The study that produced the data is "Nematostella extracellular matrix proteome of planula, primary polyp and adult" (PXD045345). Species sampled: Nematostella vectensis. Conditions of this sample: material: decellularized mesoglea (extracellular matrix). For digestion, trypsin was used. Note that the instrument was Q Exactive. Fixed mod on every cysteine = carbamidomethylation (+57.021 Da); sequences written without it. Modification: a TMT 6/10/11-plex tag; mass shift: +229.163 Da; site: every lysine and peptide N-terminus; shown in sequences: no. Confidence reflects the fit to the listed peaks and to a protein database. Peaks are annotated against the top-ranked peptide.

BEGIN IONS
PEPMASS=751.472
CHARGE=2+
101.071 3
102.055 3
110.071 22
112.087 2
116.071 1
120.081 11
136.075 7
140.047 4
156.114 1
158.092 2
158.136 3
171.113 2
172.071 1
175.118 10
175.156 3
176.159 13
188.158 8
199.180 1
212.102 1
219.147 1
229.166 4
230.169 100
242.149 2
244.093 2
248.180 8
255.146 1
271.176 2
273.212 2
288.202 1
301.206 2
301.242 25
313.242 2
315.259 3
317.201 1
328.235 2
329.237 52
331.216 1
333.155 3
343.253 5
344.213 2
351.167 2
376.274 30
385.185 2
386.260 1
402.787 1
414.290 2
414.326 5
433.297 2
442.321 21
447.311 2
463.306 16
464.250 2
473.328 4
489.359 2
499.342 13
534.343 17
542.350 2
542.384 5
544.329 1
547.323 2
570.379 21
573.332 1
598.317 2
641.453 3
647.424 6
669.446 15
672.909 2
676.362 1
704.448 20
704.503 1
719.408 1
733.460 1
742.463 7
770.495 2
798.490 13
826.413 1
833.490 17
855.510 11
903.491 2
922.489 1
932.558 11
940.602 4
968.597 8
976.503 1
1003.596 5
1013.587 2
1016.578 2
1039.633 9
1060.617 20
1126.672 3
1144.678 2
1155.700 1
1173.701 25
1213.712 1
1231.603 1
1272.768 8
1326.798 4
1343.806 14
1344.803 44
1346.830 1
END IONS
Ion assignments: {"376.27": "y1 +K", "463.31": "y2 +S", "534.34": "y3 +A", "647.42": "y4 +L", "704.45": "y5 +G", "833.49": "y6 +E", "932.56": "y7 +V", "1003.60": "y8 +A", "1060.62": "y9 +G", "1173.70": "y10 +I", "329.24": "b1 +V", "442.32": "b2 +I", "499.34": "b3 +G", "570.38": "b4 +A", "669.45": "b5 +V", "798.49": "b6 +E", "855.51": "b7 +G", "968.60": "b8 +L", "1039.63": "b9 +A", "1126.67": "b10 +S", "344.21": "y5-NH3 2+", "1155.70": "y10-H2O", "301.24": "a1", "414.33": "a2", "542.38": "a4", "641.45": "a5", "770.50": "a6", "940.60": "a8", "742.46": "p-H2O 2+", "171.11": "internal-IG", "242.15": "internal-IGA", "102.06": "imm E", "230.17": "tag ion"}
Ranking: {"VIGAVEGLASK": 0.99}
Formula: C62[13C]8H122N14[15N]2O19
Theoretical neutral mass: 1500.9281 Da
Matched intensity: 66%
Cleavages seen: 10 of 10
Neutral mass: 1500.929 Da